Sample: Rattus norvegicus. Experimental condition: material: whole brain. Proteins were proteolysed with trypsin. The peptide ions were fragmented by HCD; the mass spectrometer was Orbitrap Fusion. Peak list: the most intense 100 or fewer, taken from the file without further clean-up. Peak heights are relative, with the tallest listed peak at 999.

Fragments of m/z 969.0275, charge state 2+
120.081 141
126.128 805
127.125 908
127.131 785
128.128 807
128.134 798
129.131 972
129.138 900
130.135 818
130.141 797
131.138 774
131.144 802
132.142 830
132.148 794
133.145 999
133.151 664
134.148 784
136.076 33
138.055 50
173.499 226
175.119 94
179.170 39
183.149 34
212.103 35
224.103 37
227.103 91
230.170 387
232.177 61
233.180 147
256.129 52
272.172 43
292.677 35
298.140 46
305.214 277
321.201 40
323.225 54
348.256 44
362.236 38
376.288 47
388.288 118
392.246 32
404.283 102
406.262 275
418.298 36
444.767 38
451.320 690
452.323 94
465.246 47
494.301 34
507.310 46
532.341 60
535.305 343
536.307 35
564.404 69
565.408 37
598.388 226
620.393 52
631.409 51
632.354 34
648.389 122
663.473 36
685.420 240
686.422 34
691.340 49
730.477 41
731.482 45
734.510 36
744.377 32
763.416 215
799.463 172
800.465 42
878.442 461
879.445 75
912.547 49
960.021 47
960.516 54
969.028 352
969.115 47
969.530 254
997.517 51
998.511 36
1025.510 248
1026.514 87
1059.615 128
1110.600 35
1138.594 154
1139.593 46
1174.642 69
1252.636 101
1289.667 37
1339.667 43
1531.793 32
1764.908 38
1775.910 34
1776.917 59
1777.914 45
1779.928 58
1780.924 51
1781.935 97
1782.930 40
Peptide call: [+304.2071]-TEIDDFLNSFK[+304.2071] (almost certain, 99%)
Formula: C76[13C]14H139N15[15N]4O27
Precursor mass error: -1.8 ppm
Explained intensity: 86%
Order taken from the database: none
Fragment matches:
immonium F: 120.081
tag reporter: 126.128
tag reporter: 127.125
tag reporter: 127.131
tag reporter: 128.128
tag reporter: 128.134
tag reporter: 129.131
tag reporter: 129.138
tag reporter: 130.135
tag reporter: 130.141
tag reporter: 131.138
tag reporter: 131.144
tag reporter: 132.142
tag reporter: 132.148
tag reporter: 133.145
tag reporter: 133.151
tag reporter: 134.148
intact tag: 305.214
b1: 406.262
y1: 451.320
y1 isotope: 452.323
a2: 507.310
b2: 535.305
b2 isotope: 536.307
y2: 598.388
a3: 620.393
b3: 648.389
y3: 685.420
y3 isotope: 686.422
b4: 763.416
y4: 799.463
y4 isotope: 800.465
b5: 878.442
b5 isotope: 879.445
y5: 912.547
p-H2O²⁺: 960.021
p-H2O²⁺ isotope: 960.516
p²⁺: 969.028
p²⁺ isotope: 969.530
a6: 997.517
a6 isotope: 998.511
b6: 1025.510
b6 isotope: 1026.514
y6: 1059.615
a7: 1110.600
b7: 1138.594
b7 isotope: 1139.593
y7: 1174.642
b8: 1252.636
y8: 1289.667
b9: 1339.667
y10: 1531.793